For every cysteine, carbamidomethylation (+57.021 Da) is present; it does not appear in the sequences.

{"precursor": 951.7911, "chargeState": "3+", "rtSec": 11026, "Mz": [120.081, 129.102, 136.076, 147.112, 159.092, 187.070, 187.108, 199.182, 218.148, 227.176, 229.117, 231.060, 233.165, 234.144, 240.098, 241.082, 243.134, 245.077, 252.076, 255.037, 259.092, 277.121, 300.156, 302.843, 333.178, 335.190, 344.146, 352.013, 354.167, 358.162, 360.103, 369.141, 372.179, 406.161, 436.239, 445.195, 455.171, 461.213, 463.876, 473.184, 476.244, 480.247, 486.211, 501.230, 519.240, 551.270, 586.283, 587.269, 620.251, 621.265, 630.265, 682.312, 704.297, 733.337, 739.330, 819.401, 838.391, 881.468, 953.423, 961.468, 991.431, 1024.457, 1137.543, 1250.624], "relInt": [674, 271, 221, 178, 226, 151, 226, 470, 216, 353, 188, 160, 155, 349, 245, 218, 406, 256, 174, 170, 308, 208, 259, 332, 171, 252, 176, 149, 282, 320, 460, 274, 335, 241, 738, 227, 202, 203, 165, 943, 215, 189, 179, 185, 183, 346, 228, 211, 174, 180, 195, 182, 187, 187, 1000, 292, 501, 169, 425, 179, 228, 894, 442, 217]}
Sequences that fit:
#1 IDDELFEELEEQLLIADVGMDTTSK [confident]
Elemental formula: C123H197N27O48S | Calculated mass: 2852.3525 Da | Error: -0.4 ppm | Protein: Signal recognition particle receptor FtsY (ftsY, B4EX04) | Observed mass: 2852.351 Da | Order not shown by the fragments: I1-D2, L9-L13
Peak assignments: y7 739.330, b4 473.184, y10 1024.457, y4 436.239, immonium F 120.081, y8 838.391, internal LL-28 199.182, internal DDE 360.103, y11 1137.543, y9 953.423, internal EL 243.134, internal LL 227.176, y2 234.144, y5 551.270, internal EEL 372.179, internal DEL 358.162, internal EE 259.092, internal EEL-18 354.167, y1-18 129.102, internal IAD 300.156, internal DE 245.077, y3 335.190, internal FEE 406.161, b8 991.431, b5 586.283, y3-18^2 159.092, internal EE-18 241.082, y12 1250.624, b4-18 455.171, b2 229.117, b6 733.337, internal ELFE 519.240, y6 682.312, y1 147.112, b3 344.146, internal DD 231.060, internal AD 187.070

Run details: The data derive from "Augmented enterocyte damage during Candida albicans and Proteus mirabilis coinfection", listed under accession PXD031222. The study's record names Candida albicans and Proteus mirabilis HI4320. Sample details: strain: HI4320; medium: KBM cell culture medium; treatment: none (unconditioned medium); time: 5 h. Digest: trypsin. The mass spectrometer used for acquisition was Q Exactive HF.